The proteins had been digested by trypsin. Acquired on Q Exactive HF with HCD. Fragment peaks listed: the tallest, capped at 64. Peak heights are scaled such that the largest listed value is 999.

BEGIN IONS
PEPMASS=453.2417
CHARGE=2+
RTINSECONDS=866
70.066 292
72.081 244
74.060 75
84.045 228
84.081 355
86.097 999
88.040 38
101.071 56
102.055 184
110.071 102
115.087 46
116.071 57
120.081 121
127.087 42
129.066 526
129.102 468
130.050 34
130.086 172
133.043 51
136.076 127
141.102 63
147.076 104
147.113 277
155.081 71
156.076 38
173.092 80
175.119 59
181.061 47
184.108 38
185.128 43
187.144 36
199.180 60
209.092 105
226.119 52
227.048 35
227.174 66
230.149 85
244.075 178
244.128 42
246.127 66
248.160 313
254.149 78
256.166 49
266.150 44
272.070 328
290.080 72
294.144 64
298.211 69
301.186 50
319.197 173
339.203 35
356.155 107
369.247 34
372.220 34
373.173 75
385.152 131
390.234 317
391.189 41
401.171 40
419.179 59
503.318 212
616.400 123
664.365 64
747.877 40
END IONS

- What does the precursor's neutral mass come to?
  Evaluating 2 × (m/z − 1.00728) gives 904.469 Da.

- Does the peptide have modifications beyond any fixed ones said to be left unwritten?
  Yes, this peptide has carbamidomethylation on C2.

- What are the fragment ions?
  147.113 [y1] | 248.160 [y2] | 319.197 [y3] | 390.234 [y4] | 503.318 [y5] | 616.400 [y6] | 290.080 [b2] | 129.102 [y1-H2O] | 130.086 [y1-NH3] | 230.149 [y2-H2O] | 301.186 [y3-H2O] | 372.220 [y4-H2O] | 272.070 [b2-H2O] | 385.152 [b3-H2O] | 102.055 [a1] | 155.081 [internal-AT-H2O] | 173.092 [internal-AT] | 185.128 [internal-LA] | 199.180 [internal-LL-CO] | 226.119 [internal-AAT-H2O] | 227.174 [internal-LL] | 244.128 [internal-AAT] | 256.166 [internal-LAA] | 298.211 [internal-LLA] | 369.247 [internal-LLAA] | 74.060 [Imm-T] | 84.045 [Imm-E-H2O] | 84.081 [Imm-K-NH3] | 86.097 [Imm-L/I] | 133.043 [Imm-C(cam)]

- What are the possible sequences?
  * EC[Carbamidomethyl]LLAATK, very high

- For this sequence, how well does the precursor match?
  Since the calculated m/z is 453.2417, the error works out to 0.0 ppm.

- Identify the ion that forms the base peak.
  m/z 86.097 is identified as Imm-L/I, representing the immonium ion of leucine or isoleucine.

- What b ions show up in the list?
  b2.